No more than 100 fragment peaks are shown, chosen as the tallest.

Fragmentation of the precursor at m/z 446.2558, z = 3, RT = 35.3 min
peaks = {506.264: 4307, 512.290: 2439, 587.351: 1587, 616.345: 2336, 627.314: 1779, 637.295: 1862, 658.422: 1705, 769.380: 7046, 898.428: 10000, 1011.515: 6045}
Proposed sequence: LLVLEAADHLDK (fairly high)
Molecular formula: C60H101N15O19 | Theoretical neutral mass: 1335.7398 Da | Precursor mass error: +4.3 ppm | Matched intensity: 81% | Backbone bonds with an ion: 5 of 11 | Order not shown by the fragments: L1-V3, H9-K12
Explained peaks: y(8) at 898.428; y(7) at 769.380; y(9) at 1011.515; y(9)(2+) at 506.264; y(4) at 512.290; y(5) at 627.314

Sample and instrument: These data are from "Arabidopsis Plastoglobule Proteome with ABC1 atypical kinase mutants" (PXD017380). The sample under study is from Arabidopsis thaliana. Recorded for this sample: strain: Col-0; time: 2.5 weeks growth; medium: soil, 16 hour photoperiod. Enzyme used for proteolysis: trypsin. The spectra were recorded on Q Exactive.